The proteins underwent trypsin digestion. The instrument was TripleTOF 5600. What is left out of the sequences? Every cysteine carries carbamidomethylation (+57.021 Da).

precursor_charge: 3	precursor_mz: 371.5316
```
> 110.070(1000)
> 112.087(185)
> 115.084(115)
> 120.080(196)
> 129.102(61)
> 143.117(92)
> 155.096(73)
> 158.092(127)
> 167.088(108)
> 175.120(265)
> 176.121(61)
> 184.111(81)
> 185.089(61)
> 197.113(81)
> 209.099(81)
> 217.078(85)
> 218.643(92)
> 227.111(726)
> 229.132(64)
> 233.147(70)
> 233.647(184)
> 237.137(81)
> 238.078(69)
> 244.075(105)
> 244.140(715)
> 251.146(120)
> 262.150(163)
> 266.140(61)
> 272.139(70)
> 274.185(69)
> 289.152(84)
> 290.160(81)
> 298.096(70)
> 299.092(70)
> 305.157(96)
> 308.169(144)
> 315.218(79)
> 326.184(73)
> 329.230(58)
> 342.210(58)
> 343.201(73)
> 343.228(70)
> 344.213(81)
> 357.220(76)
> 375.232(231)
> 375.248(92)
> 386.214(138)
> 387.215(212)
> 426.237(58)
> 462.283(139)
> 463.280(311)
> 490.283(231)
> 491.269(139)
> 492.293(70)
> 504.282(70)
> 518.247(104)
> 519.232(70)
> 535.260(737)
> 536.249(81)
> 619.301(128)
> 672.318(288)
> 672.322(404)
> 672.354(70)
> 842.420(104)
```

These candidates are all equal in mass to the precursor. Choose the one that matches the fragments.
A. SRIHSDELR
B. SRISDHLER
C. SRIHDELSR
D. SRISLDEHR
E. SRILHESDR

C fits best.

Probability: 0.99
Interpreted peaks: H immonium at 110.070; R-NH3 immonium at 112.087; y(1)-NH3 at 158.092; y(1) at 175.120; y(1)+i at 176.121; b(2)-NH3 at 227.111; b(2) at 244.140; y(2) at 262.150; b(5)^2 at 305.157; a(3) at 329.230; b(3) at 357.220; y(3) at 375.232; y(4) at 504.282; y(5) at 619.301